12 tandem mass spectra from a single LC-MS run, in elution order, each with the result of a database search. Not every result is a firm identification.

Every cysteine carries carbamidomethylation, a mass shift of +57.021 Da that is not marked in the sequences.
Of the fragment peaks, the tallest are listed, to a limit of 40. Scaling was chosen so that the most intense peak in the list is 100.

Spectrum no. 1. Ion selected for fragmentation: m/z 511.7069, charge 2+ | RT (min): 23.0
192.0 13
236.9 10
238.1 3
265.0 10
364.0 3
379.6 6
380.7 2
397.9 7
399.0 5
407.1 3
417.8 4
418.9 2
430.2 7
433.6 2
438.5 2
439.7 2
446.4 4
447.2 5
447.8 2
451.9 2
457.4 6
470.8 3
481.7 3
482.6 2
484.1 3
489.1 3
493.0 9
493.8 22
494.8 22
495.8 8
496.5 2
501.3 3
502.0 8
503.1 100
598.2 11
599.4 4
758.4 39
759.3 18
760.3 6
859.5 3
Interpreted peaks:
| m/z | ion |
|---|---|
| 364.0 | y3 |
| 598.2 | y5 |
| 758.4 | y6 |
| 379.6 | y6^2 |
| 430.2 | y7^2 |
| 265.0 | b2 |
| 407.1 | b3-H2O |
| 236.9 | a2 |
| 484.1 | a4 |
| 599.4 | y5+i |
| 759.3 | y6+i |
Possible sequences:
1) YTCSFCGK (65%)

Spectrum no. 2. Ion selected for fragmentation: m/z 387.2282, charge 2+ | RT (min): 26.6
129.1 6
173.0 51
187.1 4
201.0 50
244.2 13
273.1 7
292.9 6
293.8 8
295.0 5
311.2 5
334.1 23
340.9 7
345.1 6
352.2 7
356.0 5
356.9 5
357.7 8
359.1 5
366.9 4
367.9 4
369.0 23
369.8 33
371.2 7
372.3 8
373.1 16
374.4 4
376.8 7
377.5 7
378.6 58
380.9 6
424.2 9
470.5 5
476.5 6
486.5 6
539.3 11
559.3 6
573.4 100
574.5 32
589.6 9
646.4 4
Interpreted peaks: no assignments
Possible sequences: unknown

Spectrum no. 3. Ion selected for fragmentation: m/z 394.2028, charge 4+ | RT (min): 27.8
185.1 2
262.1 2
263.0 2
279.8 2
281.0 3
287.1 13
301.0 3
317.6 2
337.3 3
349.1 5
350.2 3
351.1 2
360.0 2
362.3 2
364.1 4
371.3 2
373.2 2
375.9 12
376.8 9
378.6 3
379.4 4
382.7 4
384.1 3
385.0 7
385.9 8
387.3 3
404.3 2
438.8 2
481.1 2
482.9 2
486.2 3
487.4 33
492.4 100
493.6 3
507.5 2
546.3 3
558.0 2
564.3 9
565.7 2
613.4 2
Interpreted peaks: no assignments
Possible sequences: no confident match

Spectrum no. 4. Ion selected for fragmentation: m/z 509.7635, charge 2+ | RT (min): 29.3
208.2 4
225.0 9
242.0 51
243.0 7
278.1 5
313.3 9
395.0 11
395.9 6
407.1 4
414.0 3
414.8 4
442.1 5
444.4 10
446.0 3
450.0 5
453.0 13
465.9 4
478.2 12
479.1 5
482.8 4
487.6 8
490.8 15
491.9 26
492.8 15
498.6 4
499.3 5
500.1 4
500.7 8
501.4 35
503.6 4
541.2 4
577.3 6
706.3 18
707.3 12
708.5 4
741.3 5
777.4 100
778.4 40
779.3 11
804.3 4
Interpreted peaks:
| m/z | ion |
|---|---|
| 278.1 | y2 |
| 407.1 | y3 |
| 478.2 | y4 |
| 577.3 | y5 |
| 706.3 | y6 |
| 777.4 | y7 |
| 453.0 | y8^2 |
| 242.0 | b2 |
| 313.3 | b3 |
| 442.1 | b4 |
| 541.2 | b5 |
| 741.3 | b7 |
| 444.4 | y8-H2O^2 |
| 225.0 | b2-NH3 |
| 500.7 | precursor-H2O^2 |
| 479.1 | y4+i |
| 778.4 | y7+i |
Possible sequences:
1) LQAEVAEMK (99%)
Modified residues: none
Formula: C43H75N11O15S
Monoisotopic mass: 1017.5165 Da
Protein: Kinesin-like protein KIF21B (Kif21b, Q9QXL1)
Residues the ladder does not order: M8-K9

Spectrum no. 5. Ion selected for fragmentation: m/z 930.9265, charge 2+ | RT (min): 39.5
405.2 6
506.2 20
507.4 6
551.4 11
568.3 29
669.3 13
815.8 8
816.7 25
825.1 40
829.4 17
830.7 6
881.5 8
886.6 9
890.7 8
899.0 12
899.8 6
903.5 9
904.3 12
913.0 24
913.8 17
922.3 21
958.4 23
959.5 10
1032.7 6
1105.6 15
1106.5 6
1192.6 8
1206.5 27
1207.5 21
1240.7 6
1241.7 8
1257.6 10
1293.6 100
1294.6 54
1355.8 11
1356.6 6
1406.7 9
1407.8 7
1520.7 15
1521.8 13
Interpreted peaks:
| m/z | ion |
|---|---|
| 405.2 | y3 |
| 506.2 | y4 |
| 669.3 | y5 |
| 829.4 | y6 |
| 958.4 | y7 |
| 1105.6 | y8 |
| 1206.5 | y9 |
| 1293.6 | y10 |
| 1406.7 | y11 |
| 1520.7 | y12 |
| 825.1 | y13^2 |
| 881.5 | y14^2 |
| 568.3 | b5 |
| 903.5 | b8 |
| 1032.7 | b9 |
| 1192.6 | b10 |
| 1355.8 | b11 |
| 815.8 | y13-H2O^2 |
| 551.4 | b5-NH3 |
| 922.3 | precursor-H2O^2 |
| 507.4 | y4+i |
| 959.5 | y7+i |
| 1106.5 | y8+i |
| 1207.5 | y9+i |
| 1294.6 | y10+i |
| 1356.6 | b11+i |
| 1407.8 | y11+i |
| 1521.8 | y12+i |
Possible sequences:
1) VLQNLSTM[Oxidation]ECYTEEK (99%)
Modified residues: oxidation on M8
Formula: C77H125N19O30S2
Monoisotopic mass: 1859.8281 Da
Protein: Kinesin-like protein KIF21B (Kif21b, Q9QXL1)
Residues the ladder does not order: E13-K15

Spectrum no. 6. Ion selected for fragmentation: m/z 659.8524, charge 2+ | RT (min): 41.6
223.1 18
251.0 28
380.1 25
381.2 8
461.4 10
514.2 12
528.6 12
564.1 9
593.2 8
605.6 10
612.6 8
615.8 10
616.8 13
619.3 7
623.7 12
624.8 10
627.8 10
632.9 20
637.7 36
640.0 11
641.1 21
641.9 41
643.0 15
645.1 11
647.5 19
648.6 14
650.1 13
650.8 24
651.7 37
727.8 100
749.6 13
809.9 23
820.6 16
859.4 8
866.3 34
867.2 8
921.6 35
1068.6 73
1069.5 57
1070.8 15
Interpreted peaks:
| m/z | ion |
|---|---|
| 749.6 | y7 |
| 820.6 | y8 |
| 921.6 | y9 |
| 461.4 | y9^2 |
| 1068.6 | y10 |
| 251.0 | b2 |
| 859.4 | b8 |
| 223.1 | a2 |
| 650.8 | precursor-H2O^2 |
| 1069.5 | y10+i |
Possible sequences:
1) HIFTASSDLTVK (90%)
Modified residues: none
Formula: C59H95N15O19
Monoisotopic mass: 1317.6929 Da
Protein: Kinesin family member 21B (Kif21b, F8VQE2)
Residues the ladder does not order: H1-I2, S6-D8, L9-K12

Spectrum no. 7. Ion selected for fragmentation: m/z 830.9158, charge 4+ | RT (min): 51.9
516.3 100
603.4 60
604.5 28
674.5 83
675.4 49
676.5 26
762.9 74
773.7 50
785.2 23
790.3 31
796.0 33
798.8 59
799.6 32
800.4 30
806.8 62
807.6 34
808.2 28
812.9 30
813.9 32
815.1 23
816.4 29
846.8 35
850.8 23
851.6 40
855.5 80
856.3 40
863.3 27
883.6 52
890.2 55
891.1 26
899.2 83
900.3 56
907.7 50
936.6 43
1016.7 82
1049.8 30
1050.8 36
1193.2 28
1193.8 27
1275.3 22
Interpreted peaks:
| m/z | ion |
|---|---|
| 516.3 | y5 |
| 603.4 | y6 |
| 674.5 | y7 |
| 773.7 | y8 |
| 936.6 | y9 |
| 1049.8 | y10 |
| 806.8 | y16^2 |
| 863.3 | y17^2 |
| 1193.2 | b23^2 |
| 855.5 | b16^2 or y24^3 |
| 604.5 | y6+i |
Possible sequences:
1) AITSAQGEHQINQM[Oxidation]ALSPSGSM[Oxidation]LYVASGNAVR (90%)
Modified residues: oxidation on M14 and oxidation on M22
Formula: C138H226N42O49S2
Monoisotopic mass: 3319.5925 Da
Protein: Kinesin-like protein KIF21B (Kif21b, Q9QXL1)
Residues the ladder does not order: A1-A15, S17-M22, G28-R32

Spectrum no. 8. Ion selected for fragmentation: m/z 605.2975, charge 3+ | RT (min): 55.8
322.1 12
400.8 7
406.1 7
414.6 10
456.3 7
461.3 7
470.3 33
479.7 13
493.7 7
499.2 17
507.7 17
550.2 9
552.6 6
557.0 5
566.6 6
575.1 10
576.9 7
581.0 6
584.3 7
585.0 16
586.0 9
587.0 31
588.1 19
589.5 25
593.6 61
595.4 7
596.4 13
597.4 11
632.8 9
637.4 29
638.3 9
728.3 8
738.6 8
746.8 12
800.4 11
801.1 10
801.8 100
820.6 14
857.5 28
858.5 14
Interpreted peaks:
| m/z | ion |
|---|---|
| 322.1 | y2 |
| 550.2 | y4 |
| 637.4 | y5 |
| 800.4 | y6 |
| 400.8 | y6^2 |
| 857.5 | y7 |
| 493.7 | y8^2 |
| 414.6 | b8^2 |
| 479.7 | b9^2 |
| 507.7 | b10^2 |
| 589.5 | b11^2 |
| 632.8 | b12^2 |
| 746.8 | b14^2 |
| 470.3 | b9-H2O^2 |
| 820.6 | b15^2 or y15-H2O^2 |
| 638.3 | y5+i |
| 858.5 | y7+i |
Possible sequences:
1) RVIGEDGTEGYSDLFR (90%)
Modified residues: none
Formula: C78H120N22O28
Monoisotopic mass: 1812.8642 Da
Protein: Kinesin-like protein KIF21B (Kif21b, Q9QXL1)
Residues the ladder does not order: R1-T8, D13-L14, F15-R16

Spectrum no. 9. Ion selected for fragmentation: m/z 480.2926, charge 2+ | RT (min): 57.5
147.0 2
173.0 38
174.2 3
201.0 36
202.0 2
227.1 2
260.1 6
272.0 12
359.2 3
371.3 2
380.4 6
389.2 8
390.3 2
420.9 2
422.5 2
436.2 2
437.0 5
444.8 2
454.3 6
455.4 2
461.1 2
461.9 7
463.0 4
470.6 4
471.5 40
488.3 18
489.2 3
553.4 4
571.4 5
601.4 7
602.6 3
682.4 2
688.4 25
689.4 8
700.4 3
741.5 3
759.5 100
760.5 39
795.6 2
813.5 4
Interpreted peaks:
| m/z | ion |
|---|---|
| 260.1 | y2 |
| 389.2 | y3 |
| 488.3 | y4 |
| 601.4 | y5 |
| 688.4 | y6 |
| 759.5 | y7 |
| 380.4 | y7^2 |
| 437.0 | y8^2 |
| 201.0 | b2 |
| 272.0 | b3 |
| 359.2 | b4 |
| 571.4 | b6 |
| 700.4 | b7 |
| 813.5 | b8 |
| 741.5 | y7-H2O |
| 454.3 | b5-H2O |
| 553.4 | b6-H2O |
| 682.4 | b7-H2O |
| 795.6 | b8-H2O |
| 173.0 | a2 |
| 471.5 | precursor-H2O^2 |
| 390.3 | y3+i |
| 455.4 | b5-H2O+i |
| 489.2 | y4+i |
| 602.6 | y5+i |
| 689.4 | y6+i |
| 760.5 | y7+i |
Possible sequences:
1) SLASLVEIK (99%)
Modified residues: none
Formula: C43H78N10O14
Monoisotopic mass: 958.5699 Da
Protein: Kinesin-like protein KIF21B (Kif21b, Q9QXL1)
Residues the ladder does not order: none

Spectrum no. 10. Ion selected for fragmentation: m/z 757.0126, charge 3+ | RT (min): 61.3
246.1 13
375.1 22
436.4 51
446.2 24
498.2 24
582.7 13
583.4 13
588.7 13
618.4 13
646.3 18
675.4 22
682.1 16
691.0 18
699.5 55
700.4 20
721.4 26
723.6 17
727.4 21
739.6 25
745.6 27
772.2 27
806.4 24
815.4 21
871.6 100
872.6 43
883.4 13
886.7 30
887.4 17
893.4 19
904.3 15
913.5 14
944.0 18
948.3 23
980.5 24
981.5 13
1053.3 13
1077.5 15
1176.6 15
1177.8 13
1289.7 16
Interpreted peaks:
| m/z | ion |
|---|---|
| 246.1 | y2 |
| 375.1 | y3 |
| 446.2 | y4 |
| 806.4 | y7 |
| 893.4 | y8 |
| 980.5 | y9 |
| 675.4 | b6 |
| 1077.5 | b10 |
| 1176.6 | b11 |
| 588.7 | b11^2 |
| 1289.7 | b12 |
| 948.3 | b18^2 |
| 772.2 | b7-H2O |
| 723.6 | b14-H2O^2 |
| 646.3 | y6 or y12^2 |
| 981.5 | y9+i |
Possible sequences:
1) EELDSTDTSVVISSCSLAEAR (99%)
Modified residues: only the fixed ones
Formula: C91H153N25O40S
Monoisotopic mass: 2268.0427 Da
Protein: Kinesin-like protein KIF21B (Kif21b, Q9QXL1)
Residues the ladder does not order: E1-T6, D7-V10, C15-L17, A20-R21

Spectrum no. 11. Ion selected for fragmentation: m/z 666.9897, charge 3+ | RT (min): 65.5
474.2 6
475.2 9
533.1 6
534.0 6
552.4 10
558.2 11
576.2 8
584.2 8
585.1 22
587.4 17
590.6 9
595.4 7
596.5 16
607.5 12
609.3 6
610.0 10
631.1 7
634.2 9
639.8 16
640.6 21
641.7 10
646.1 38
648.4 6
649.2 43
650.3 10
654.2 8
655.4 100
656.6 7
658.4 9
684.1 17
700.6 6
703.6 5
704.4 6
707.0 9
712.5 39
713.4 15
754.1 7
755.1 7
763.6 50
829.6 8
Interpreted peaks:
| m/z | ion |
|---|---|
| 474.2 | y4 |
| 587.4 | y5 |
| 700.6 | y6 |
| 533.1 | y9^2 |
| 640.6 | y11^2 |
| 684.1 | y12^2 |
| 712.5 | y13^2 |
| 475.2 | b4 |
| 576.2 | b5 |
| 707.0 | b13^2 |
| 763.6 | b14^2 |
| 558.2 | b5-H2O or y15^3 |
Possible sequences:
1) [Gln->pyro-Glu]-QTDM[Oxidation]TGSSQNHLLLDALR (99%)
Modified residues: cyclisation to pyroglutamate on the N-terminus and oxidation on M4
Formula: C82H135N25O31S
Monoisotopic mass: 1997.9477 Da
Protein: Kinesin-like protein KIF21B (Kif21b, Q9QXL1)
Residues the ladder does not order: Q1-M4, S8-Q9, N10-L12, D15-R18

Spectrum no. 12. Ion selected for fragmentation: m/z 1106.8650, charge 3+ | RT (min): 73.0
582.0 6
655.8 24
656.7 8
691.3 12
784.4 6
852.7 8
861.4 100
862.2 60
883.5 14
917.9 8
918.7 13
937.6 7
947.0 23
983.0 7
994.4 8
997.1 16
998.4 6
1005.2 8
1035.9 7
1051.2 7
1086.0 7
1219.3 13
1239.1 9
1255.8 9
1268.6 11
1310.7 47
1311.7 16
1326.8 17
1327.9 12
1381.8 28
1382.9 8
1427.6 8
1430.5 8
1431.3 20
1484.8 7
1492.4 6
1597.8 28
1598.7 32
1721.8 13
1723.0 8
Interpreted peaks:
| m/z | ion |
|---|---|
| 1310.7 | y12 |
| 655.8 | y12^2 |
| 1381.8 | y13 |
| 691.3 | y13^2 |
| 1721.8 | y17 |
| 861.4 | y17^2 |
| 917.9 | y18^2 |
| 947.0 | y19^2 |
| 997.1 | y20^2 |
| 1268.6 | y25^2 |
| 1430.5 | y28^2 |
| 784.4 | b7 |
| 883.5 | b8 |
| 1326.8 | b12 |
| 1427.6 | b13 |
| 1484.8 | b14 |
| 1597.8 | b15 |
| 1005.2 | b20^2 |
| 852.7 | y17-H2O^2 or y17-NH3^2 |
| 1311.7 | y12+i |
| 1327.9 | b12+i |
| 1382.9 | y13+i |
| 1598.7 | b15+i |
Possible sequences:
1) VCAQPDLVNETVTGLPDGAAPTGTEYETLTAK (90%)
Modified residues: only the fixed ones
Formula: C142H228N36O53S
Monoisotopic mass: 3317.5973 Da
Protein: Kinesin-like protein KIF21B (Kif21b, Q9QXL1)
Residues the ladder does not order: V1-Q4, P5-L7, N9-V12, P16-A19, P21-K32

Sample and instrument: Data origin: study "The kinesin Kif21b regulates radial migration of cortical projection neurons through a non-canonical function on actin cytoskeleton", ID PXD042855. Sample source (organism): Mus musculus. The sample: material: brain cortex; time: embryonic day 18. The peptides result from digestion with trypsin. Acquisition details: instrument Orbitrap Exploris 480, fragmentation CID. The fragment scans are low resolution (about ±0.5 m/z).